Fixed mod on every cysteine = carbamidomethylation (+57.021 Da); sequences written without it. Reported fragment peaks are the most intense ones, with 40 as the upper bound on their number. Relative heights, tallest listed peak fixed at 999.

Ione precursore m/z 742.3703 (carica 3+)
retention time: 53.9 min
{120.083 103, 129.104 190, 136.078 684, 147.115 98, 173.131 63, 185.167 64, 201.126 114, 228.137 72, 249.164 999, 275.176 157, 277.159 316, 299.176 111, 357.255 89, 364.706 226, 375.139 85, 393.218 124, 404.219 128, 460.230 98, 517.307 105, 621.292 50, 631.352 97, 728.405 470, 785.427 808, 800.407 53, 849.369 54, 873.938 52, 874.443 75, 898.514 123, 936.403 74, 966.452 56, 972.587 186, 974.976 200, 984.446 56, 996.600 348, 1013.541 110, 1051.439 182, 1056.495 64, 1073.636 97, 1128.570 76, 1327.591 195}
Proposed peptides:
1. LYSDFKDDLDDLGPNLEGAK | very strong
Mods: none | Formula: C98H149N23O36 | Calculated monoisotopic mass: 2224.0536 Da | From protein: Glycine/betaine ABC transporter (opuAC, A0A1D2K3G7) | Position in protein: 257-276 | Order taken from the database: L1-Y2, S3-D4, K6-D8, G18-A19
Peak labels:
147.115: y1 +K
275.176: y3 +GA
404.219: y4 +E
517.307: y5 +L
631.352: y6 +N
728.405: y7 +P
364.706: y7++
785.427: y8 +G
393.218: y8++
898.514: y9 +L
1013.541: y10 +D
1128.570: y11 +D
800.407: y15++
873.938: y16++ +F
974.976: y18++ +SD
277.159: b2 +LY
984.446: b8
1327.591: b11 +LDD
129.104: y1-H2O
201.126: y2-NH3
249.164: a2
228.137: internal NL
120.083: imm F
136.078: imm Y
874.443: y16++ 13C

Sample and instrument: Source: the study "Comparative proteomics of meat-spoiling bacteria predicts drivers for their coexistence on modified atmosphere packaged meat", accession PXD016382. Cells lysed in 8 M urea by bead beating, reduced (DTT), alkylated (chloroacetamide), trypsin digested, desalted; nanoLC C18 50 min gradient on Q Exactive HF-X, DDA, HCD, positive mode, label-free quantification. Experimental condition: material: bacterial cells; medium: meat simulation medium; time: exponential growth phase. Enzymatic digestion was performed using trypsin. Acquisition: HCD on Q Exactive HF-X.